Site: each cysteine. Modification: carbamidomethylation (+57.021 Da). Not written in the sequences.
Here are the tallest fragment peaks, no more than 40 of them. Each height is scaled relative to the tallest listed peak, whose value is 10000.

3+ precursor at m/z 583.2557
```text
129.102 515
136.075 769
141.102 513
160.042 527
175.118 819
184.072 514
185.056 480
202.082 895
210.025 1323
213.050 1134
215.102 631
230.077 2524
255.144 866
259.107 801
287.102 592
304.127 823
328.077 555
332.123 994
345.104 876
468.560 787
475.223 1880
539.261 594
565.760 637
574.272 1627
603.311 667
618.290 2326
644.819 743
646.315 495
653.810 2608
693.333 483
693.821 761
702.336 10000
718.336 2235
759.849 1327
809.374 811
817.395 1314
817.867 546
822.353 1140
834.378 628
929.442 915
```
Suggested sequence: NDDPASASRPFDANRD, probability 90%
Monoisotopic mass: 1746.7558 Da; Mass error: -6.0 ppm; Matched intensity: 56%; Bond coverage: 7 of 15; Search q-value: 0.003; Protein's organism: Amycolatopsis mediterranei; Observed mass: 1746.745 Da; Specificity: one end was not made by the enzyme; Stretches of unproven order: N1-D2, S6-A7, S8-R9, P10-D12, A13-D16
Labelled peaks:
* 202.08 = a2
* 213.05 = b2-NH3
* 230.08 = b2
* 328.08 = b3-NH3
* 345.10 = b3
* 468.56 = y13^3+
* 475.22 = y4
* 539.26 = y9^2+
* 618.29 = y11^2+
* 653.81 = y12^2+
* 693.33 = y13-H2O^2+
* 693.82 = y13-NH3^2+
* 702.34 = y13^2+
* 759.85 = y14^2+
* 834.38 = y7

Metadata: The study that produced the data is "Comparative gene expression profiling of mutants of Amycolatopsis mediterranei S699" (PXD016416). The biological source of the sample is Amycolatopsis mediterranei S699. Digestion: trypsin. The data come from Q Exactive.